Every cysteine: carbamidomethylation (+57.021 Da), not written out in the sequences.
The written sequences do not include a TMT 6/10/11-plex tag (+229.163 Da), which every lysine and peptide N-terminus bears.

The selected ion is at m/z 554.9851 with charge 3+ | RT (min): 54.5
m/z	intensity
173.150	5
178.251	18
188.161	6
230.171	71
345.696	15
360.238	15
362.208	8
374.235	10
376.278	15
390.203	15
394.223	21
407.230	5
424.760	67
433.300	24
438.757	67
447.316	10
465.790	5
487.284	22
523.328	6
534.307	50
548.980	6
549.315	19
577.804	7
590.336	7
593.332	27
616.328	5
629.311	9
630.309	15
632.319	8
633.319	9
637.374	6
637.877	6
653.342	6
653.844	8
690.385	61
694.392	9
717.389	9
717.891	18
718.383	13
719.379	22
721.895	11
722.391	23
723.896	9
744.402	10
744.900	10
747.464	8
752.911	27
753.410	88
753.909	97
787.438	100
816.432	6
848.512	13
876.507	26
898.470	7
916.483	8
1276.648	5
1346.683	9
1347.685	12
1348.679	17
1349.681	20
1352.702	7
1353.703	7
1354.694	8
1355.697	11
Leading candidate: CKEPPCGK (confidence 0.99)
Mods: only the fixed ones
Molecular formula: C63[13C]12H126N15[15N]3O19S2
Monoisotopic mass: 1661.9202 Da
Precursor mass error: +8.0 ppm
Matched intensity: 42%
Bonds covered: 7 of 7
Taxon: Desulfitobacterium hafniense
Neutral mass: 1661.933 Da
Assigned peaks:
y1: 376.28
y2: 433.30
y3: 593.33
y4: 690.39
y4++: 345.70
y5: 787.44
y5++: 394.22
y6: 916.48
y7++: 637.37
b1: 390.20
b2: 747.46
b2++: 374.24
b3: 876.51
b3++: 438.76
b4++: 487.28
y6-H2O: 898.47
a1: 362.21
a3: 848.51
prec-H2O+++: 548.98
tag ion: 230.17
y7++ M+1: 637.88

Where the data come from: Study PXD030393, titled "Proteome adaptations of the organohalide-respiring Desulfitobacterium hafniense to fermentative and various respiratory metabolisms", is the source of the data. This one is from Desulfitobacterium hafniense DCB-2. Enzymatic digestion was performed using trypsin. How were the spectra acquired? On Orbitrap Fusion Lumos, using HCD.